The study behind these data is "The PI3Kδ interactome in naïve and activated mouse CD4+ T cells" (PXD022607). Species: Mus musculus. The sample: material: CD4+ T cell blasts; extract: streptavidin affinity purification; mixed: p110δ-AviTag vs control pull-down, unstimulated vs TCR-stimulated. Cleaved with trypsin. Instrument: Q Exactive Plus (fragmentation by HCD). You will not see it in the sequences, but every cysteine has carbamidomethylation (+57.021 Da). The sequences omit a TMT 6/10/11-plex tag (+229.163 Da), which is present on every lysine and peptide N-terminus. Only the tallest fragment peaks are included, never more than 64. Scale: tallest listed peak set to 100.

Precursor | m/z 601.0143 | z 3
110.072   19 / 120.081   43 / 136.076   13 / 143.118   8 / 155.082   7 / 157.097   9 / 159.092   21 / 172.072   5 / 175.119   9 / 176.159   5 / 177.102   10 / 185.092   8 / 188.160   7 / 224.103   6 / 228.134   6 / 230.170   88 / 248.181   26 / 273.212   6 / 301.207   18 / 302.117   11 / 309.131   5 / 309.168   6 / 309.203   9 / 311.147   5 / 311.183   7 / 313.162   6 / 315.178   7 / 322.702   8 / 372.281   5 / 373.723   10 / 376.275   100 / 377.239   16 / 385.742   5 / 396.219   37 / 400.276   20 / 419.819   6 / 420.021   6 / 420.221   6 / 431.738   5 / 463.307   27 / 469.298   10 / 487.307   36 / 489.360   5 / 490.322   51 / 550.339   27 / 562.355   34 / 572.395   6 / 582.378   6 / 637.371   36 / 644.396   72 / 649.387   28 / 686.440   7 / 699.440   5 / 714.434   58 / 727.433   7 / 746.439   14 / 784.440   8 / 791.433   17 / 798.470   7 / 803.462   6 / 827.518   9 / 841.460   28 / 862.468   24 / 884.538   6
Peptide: AVSLNLGNGPSWK, secure, 99%
Formula: C76[13C]8H135N19[15N]2O22
Monoisotopic mass: 1800.0300 Da
Mass error: -4.9 ppm
Matched intensity: 43%
Cleavages seen: 11 of 12
Measured neutral mass: 1800.021 Da
Peak annotations: 376.275 y1 +K, 562.355 y2 +W, 649.387 y3 +S, 746.439 y4 +P, 373.723 y4^2, 803.462 y5 +G, 301.207 b1 +A, 400.276 b2 +V, 487.307 b3 +S, 714.434 b5 +LN, 827.518 b6 +L, 884.538 b7 +G, 469.298 b3-H2O, 582.378 b4-H2O, 273.212 a1, 372.281 a2, 686.440 a5, 159.092 imm. W, 230.170 whole tag